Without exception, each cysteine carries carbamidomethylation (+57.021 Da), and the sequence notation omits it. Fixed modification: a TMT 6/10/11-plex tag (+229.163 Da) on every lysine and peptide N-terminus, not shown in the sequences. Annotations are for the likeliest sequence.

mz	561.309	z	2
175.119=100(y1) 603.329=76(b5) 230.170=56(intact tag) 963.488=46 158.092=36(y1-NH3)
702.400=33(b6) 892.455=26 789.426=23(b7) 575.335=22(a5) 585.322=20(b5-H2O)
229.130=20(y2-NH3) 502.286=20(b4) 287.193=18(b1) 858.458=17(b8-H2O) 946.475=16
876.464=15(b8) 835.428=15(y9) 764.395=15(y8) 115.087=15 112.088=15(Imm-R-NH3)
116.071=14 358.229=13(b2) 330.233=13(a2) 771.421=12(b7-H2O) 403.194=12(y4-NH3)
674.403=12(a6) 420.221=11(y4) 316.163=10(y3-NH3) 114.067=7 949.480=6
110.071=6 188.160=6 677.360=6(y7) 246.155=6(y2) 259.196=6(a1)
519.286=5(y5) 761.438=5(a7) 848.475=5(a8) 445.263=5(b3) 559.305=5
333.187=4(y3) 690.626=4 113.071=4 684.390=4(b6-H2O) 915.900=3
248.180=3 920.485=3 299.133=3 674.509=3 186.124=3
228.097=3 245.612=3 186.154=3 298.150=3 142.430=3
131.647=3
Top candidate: GASGTVSSAR
Certainty: 0.99
Modified residues: only the fixed ones
Formula: C42[13C]4H81N14[15N]O17
Calculated mass: 1120.6039 Da
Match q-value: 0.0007

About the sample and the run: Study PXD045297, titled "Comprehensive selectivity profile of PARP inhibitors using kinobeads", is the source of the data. Taxonomy: Homo sapiens. The sample: material: lysate mix of HEK293, K-562, HepG2 cells and placenta; method: kinobeads pull-down, TMT labelled. Peptides were generated by digestion with trypsin.